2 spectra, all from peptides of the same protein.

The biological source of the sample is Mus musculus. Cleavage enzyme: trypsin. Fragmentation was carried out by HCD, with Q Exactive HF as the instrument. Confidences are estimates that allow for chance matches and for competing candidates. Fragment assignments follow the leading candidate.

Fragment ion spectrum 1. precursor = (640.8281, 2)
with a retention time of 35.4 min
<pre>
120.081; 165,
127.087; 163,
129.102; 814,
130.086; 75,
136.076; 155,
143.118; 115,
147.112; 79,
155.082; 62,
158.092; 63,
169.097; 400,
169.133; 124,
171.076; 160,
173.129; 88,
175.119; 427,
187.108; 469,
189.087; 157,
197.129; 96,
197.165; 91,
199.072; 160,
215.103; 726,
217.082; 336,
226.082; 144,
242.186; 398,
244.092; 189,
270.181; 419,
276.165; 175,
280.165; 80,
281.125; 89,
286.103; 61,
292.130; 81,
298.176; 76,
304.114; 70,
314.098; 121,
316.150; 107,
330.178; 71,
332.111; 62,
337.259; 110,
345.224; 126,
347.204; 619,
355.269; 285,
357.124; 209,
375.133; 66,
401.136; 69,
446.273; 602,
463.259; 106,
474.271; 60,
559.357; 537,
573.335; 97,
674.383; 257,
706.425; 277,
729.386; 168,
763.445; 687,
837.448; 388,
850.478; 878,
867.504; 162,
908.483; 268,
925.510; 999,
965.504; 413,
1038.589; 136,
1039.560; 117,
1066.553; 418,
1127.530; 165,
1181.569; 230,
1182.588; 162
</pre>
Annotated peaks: y1 +R (175.119), y2 +T (276.165), y3 +A (347.204), y4 +V (446.273), y5 +L (559.357), y6 +F (706.425), y7 +G (763.445), y8 +S (850.478), y9 +D (965.504), y10 +T (1066.553), y11 +D (1181.569), b2 +VD (215.103), b3 +T (316.150), y1-17 (158.092), y3-17 (330.178), a2 (187.108), int DT-28 (189.087), int DT-18 (199.072), int DT (217.082), int TDS-18 (286.103), int SGF (292.130), int TDS (304.114), int DTD-18 (314.098), int DTD (332.111), immonium F (120.081)
Top hit: VDTDSGFLVATR, very high, 99%

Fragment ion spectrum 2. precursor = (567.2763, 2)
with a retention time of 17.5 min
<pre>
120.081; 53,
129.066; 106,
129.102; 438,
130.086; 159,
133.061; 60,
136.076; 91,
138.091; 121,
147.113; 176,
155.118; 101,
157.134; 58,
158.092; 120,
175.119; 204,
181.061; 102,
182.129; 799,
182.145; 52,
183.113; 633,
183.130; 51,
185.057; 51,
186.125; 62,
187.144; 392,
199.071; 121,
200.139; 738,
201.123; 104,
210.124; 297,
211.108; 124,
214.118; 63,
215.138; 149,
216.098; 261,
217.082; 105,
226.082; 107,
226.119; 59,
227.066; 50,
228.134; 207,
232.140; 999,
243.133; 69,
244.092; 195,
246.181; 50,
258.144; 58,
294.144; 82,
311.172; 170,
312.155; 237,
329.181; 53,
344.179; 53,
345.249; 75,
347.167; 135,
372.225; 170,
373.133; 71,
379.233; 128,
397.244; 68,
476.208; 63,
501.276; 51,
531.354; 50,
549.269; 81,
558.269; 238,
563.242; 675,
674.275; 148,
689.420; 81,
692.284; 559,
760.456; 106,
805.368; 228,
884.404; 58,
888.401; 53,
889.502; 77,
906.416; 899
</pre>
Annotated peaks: y1 +R (175.119), y2 +G (232.140), y3 +D (347.167), y4 +E (476.208), y5 +S (563.242), y6 +E (692.284), y7 +L (805.368), y8 +T (906.416), b2 +QV (228.134), b3 +T (329.181), y1-17 (158.092), y6-18 (674.275), y8-18 (888.401), b2-18 (210.124), b2-17 (211.108), b3-18 (311.172), b3-17 (312.155), b8-18 (884.404), a2 (200.139), p-18^2+ (558.269), int VT-18 (183.113), int TL-28 (187.144), int ES-18 (199.071), int VT (201.123), int TL (215.138), int ES (217.082), int LE (243.133), int TLE (344.179)
Top hit: QVTLESEDGR, very high, 99%

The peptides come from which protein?
Cadherin-16 (Cdh16, O88338).

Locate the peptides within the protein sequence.
VDTDSGFLVATR (73-84), QVTLESEDGR (97-106).

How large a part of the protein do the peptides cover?
Covered: 22 of 830 residues = 3%.